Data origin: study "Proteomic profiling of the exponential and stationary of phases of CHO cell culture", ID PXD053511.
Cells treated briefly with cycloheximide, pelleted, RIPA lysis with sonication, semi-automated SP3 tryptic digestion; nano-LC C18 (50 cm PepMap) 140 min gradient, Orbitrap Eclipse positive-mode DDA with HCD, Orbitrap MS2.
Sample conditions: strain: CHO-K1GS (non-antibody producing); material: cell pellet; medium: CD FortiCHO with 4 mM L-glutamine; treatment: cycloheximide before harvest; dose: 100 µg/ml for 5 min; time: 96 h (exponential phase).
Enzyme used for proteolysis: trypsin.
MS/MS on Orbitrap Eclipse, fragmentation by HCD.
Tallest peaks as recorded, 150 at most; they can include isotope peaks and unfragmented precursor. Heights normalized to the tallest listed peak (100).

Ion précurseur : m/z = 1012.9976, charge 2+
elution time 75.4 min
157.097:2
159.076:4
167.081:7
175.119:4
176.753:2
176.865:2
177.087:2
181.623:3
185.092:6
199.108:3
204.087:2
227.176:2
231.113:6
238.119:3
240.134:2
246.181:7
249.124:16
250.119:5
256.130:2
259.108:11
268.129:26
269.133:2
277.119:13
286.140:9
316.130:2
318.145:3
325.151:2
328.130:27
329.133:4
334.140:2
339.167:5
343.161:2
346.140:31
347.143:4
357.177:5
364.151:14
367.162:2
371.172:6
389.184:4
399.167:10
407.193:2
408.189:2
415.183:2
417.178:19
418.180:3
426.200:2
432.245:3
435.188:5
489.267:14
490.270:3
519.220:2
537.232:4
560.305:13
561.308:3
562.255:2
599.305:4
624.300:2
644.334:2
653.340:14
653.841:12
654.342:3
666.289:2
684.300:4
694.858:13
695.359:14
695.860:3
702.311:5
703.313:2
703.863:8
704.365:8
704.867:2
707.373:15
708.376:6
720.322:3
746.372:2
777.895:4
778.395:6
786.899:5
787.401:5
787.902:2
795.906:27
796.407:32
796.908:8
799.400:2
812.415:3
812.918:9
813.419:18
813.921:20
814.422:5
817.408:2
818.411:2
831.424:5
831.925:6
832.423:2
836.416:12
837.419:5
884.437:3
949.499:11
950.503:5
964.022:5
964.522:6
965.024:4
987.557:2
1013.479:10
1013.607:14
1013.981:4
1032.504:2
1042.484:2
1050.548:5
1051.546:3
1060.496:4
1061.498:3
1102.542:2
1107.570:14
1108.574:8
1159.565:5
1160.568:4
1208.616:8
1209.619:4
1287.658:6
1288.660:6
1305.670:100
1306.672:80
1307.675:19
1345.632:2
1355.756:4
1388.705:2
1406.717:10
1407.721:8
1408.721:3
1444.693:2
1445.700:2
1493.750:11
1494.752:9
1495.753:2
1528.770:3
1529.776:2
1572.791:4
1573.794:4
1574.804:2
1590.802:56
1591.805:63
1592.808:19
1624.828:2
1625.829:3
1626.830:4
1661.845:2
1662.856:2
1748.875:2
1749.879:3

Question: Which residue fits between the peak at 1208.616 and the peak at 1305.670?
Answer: Gap: 97.054 | Match: proline (P) | Residue mass: 97.053

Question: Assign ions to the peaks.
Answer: 246.181: y2+ +VK | 432.245: y4+ +GE | 489.267: y5+ +G | 560.305: y6+ +A | 707.373: y7+ +F | 836.416: y8+ +E | 949.499: y9+ +L | 1050.548: y10+ +T | 1107.570: y11+ +G | 1208.616: y12+ +T | 1305.670: y13+ +P | 653.340: y13++ | 1406.717: y14+ +T | 703.863: y14++ | 1493.750: y15+ +S | 1590.802: y16+ +P | 795.906: y16++ | 1661.845: y17+ +A | 831.424: y17++ | 1748.875: y18+ +S | 277.119: b2+ +EF | 364.151: b3+ +S | 435.188: b4+ +A | 720.322: b7+ +PST | 818.411: y8-H2O+ | 1287.658: y13-H2O+ | 644.334: y13-H2O++ | 1388.705: y14-H2O+ | 694.858: y14-H2O++ | 1572.791: y16-H2O+ | 786.899: y16-H2O++ | 259.108: b2-H2O+ | 346.140: b3-H2O+ | 417.178: b4-H2O+ | 702.311: b7-H2O+ | 249.124: a2+ | 407.193: a4+ | 157.097: int PS-CO | 159.076: int SA | 167.081: int PS-H2O | 185.092: int PS | 199.108: int TP | 238.119: int SAP-H2O | 256.130: int SAP | 268.129: int PST-H2O | 286.140: int PST | 343.161: int SAPS | 357.177: int APST | 599.305: int PTGTLE | 269.133: int PST-H2O isotope | 347.143: b3-H2O+ isotope | 418.180: b4-H2O+ isotope | 490.270: y5+ isotope | 561.308: y6+ isotope | 653.841: y13++ isotope | 654.342: y13++ 2nd isotope | 695.359: y14-H2O++ isotope | 695.860: y14-H2O++ 2nd isotope | 703.313: b7-H2O+ isotope | 704.365: y14++ isotope | 704.867: y14++ 2nd isotope | 708.376: y7+ isotope | 787.401: y16-H2O++ isotope | 787.902: y16-H2O++ 2nd isotope | 796.407: y16++ isotope | 796.908: y16++ 2nd isotope | 831.925: y17++ isotope | 832.423: y17++ 2nd isotope | 837.419: y8+ isotope | 950.503: y9+ isotope | 1051.546: y10+ isotope | 1108.574: y11+ isotope | 1209.619: y12+ isotope | 1288.660: y13-H2O+ isotope | 1306.672: y13+ isotope | 1307.675: y13+ 2nd isotope | 1407.721: y14+ isotope | 1408.721: y14+ 2nd isotope | 1494.752: y15+ isotope | 1495.753: y15+ 2nd isotope | 1573.794: y16-H2O+ isotope | 1574.804: y16-H2O+ 2nd isotope | 1591.805: y16+ isotope | 1592.808: y16+ 2nd isotope | 1662.856: y17+ isotope | 1749.879: y18+ isotope

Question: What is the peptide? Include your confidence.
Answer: EFSAPSTPTGTLEFAGGEVK
P(correct): 0.99

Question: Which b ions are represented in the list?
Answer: b2, b3, b4 and b7.

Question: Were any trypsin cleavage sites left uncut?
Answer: It has none.

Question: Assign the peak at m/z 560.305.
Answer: The ion y6+ accounts for m/z 560.305: the last 6 residues (AGGEVK), charge 1+.